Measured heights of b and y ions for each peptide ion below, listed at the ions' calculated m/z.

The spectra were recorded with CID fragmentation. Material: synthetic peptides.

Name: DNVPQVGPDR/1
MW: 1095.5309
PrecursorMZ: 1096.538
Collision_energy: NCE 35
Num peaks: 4
653.3253 2 b6
768.3999 6 y7
867.4683 3 y8
981.5112 100 y9

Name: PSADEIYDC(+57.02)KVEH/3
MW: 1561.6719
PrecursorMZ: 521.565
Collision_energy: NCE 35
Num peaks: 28
156.0768 7 y1
185.0921 4 b2
192.5975 2 y3++
256.1292 3 b3
285.1194 3 y2
336.6603 59 y5++
371.1561 15 b4
384.1878 8 y3
394.1738 9 y6++
475.7055 19 y7++
500.1987 23 b5
512.2827 18 y4
532.2475 13 y8++
590.2530 3 b10++
596.7688 11 y9++
613.2828 21 b6
639.7872 7 b11++
654.2823 20 y10++
672.3134 18 y5
689.8008 79 y11++
704.3085 27 b12++
733.3168 100 y12++
776.3461 5 b7
787.3403 20 y6
891.3730 17 b8
950.4036 16 y7
1051.4037 1 b9
1063.4877 2 y8

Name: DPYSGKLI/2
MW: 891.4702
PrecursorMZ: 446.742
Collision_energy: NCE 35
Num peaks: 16
132.1019 8 y1
213.0870 22 b2
245.1860 15 y2
324.6530 2 b6++
340.7025 80 y6++
373.2809 5 y3
376.1503 50 b3
381.1951 13 b7++
389.2289 50 y7++
430.3024 69 y4
463.1823 27 b4
517.3344 100 y5
520.2038 2 b5
648.2988 22 b6
680.3978 67 y6
761.3828 56 b7

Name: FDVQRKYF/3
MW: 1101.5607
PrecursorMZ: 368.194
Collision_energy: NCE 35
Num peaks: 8
166.0863 5 y1
263.1026 8 b2
307.1765 1 y4++
329.1496 2 y2
362.1711 9 b3
420.7400 58 y6++
469.2481 7 b7++
478.2534 100 y7++

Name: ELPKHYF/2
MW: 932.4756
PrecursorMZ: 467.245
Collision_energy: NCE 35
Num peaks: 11
166.0863 24 y1
234.6445 2 b4++
243.1339 19 b2
329.1496 38 y2
346.1818 72 y5++
384.7056 55 b6++
402.7238 32 y6++
594.3035 5 y4
605.3406 11 b5
691.3562 100 y5
768.4039 23 b6

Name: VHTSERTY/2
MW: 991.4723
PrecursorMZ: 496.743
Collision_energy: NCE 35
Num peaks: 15
182.0812 4 y1
213.1108 1 b4++
237.1346 54 b2
283.1288 2 y2
338.1823 17 b3
355.6826 5 b6++
406.2065 73 b7++
425.2143 2 b4
439.2299 8 y3
447.2092 43 y7++
554.2569 5 b5
655.3046 27 y5
710.3580 2 b6
756.3522 100 y6
811.4057 6 b7

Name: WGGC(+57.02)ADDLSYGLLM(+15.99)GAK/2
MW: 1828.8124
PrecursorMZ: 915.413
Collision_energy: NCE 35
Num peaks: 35
275.1714 4 y3
301.1295 2 b3
422.2068 16 y4
461.1602 11 b4
478.2495 1 y9++
532.1973 7 b5
534.7916 2 y10++
535.2908 26 y5
592.3050 2 y11++
647.2242 24 b6
648.3749 13 y6
649.8185 6 y12++
685.3370 8 y13++
705.3964 71 y7
762.2512 27 b7
765.3524 5 y14++
793.8631 17 y15++
822.3738 7 y16++
868.4597 69 y8
875.3352 35 b8
955.4918 100 y9
962.3672 8 b9
1068.5758 46 y10
1125.4305 21 b10
1182.4520 5 b11
1183.6028 49 y11
1295.5361 9 b12
1298.6296 37 y12
1369.6667 26 y13
1408.6201 6 b13
1529.6974 2 y14
1555.6555 8 b14
1586.7189 4 y15
1643.7404 3 y16
1683.7141 7 b16

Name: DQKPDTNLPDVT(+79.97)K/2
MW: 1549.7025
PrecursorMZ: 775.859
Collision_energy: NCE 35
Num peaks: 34
244.0928 17 b2
328.1268 5 y2
343.1612 6 b6++
372.1878 11 b3
400.1827 4 b7++
427.1952 18 y3
433.7046 2 y7++
456.7247 4 b8++
469.2405 12 b4
484.2285 5 y8++
505.2511 3 b9++
541.7419 38 y9++
542.2222 17 y4
562.7646 1 b10++
584.2675 14 b5
590.2683 5 y10++
612.2988 10 b11++
639.2750 78 y5
654.3158 46 y11++
685.3151 8 b6
702.8058 7 b12++
718.3451 100 y12++
752.3590 16 y6
799.3581 5 b7
866.4019 3 y7
912.4421 46 b8
967.4496 25 y8
1009.4949 7 b9
1082.4766 30 y9
1124.5219 14 b10
1179.5293 99 y10
1223.5902 15 b11
1307.6243 5 y11
1404.6042 4 b12

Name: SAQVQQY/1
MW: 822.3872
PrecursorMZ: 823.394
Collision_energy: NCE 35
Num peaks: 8
287.1350 9 b3
310.1397 5 y2
386.2034 25 b4
438.1983 23 y3
514.2620 41 b5
537.2667 13 y4
642.3206 100 b6
665.3253 19 y5

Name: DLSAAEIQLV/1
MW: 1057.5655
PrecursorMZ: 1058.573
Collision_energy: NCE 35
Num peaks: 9
458.2245 1 b5
472.3130 2 y4
587.2672 7 b6
672.3926 3 y6
700.3512 21 b7
828.4098 19 b8
830.4618 3 y8
941.4938 100 b9
943.5459 1 y9

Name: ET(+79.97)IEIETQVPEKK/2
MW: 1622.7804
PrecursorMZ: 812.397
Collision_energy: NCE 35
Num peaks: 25
275.2078 10 y2
311.0639 2 b2
404.2504 1 y3
415.2425 2 y7++
424.1479 4 b3
501.3031 73 y4
536.3058 7 y9++
553.1906 6 b4
600.3715 36 y5
657.3692 29 y11++
666.2746 9 b5
728.4301 9 y6
739.3447 4 b12++
747.8762 100 y12++
795.3172 96 b6
829.4778 16 y7
896.3649 4 b7
958.5204 20 y8
1024.4235 1 b8
1071.6045 12 y9
1123.4918 11 b9
1200.6471 56 y10
1220.5447 4 b10
1349.5873 3 b11
1477.6821 2 b12

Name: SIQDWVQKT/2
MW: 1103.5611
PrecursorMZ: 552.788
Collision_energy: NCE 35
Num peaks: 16
201.1234 14 b2
248.1605 16 y2
329.1819 9 b3
376.2191 11 y3
444.2089 20 b4
452.7298 34 y7++
475.2875 18 y4
493.2587 100 b8++
509.2718 11 y8++
630.2882 20 b5
661.3668 9 y5
729.3566 34 b6
776.3937 23 y6
857.4152 32 b7
904.4523 30 y7
985.5101 16 b8